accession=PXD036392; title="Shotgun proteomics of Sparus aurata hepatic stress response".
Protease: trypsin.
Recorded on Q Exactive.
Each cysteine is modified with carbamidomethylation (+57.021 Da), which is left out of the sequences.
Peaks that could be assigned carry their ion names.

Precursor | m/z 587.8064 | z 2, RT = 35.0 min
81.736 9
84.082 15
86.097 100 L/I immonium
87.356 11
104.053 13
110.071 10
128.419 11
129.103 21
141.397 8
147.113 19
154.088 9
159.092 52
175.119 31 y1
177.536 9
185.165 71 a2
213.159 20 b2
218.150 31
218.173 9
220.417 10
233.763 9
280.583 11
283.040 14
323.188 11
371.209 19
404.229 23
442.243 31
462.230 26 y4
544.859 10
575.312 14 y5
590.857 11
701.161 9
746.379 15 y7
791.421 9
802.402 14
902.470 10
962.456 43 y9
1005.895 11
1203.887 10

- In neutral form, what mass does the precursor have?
  The neutral mass is 1173.598 Da, from (m/z − 1.00728) × 2.

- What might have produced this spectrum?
  LVTDGNISAER
Reliability: 0.99

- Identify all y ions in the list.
  y1, y4, y5, y7 and y9.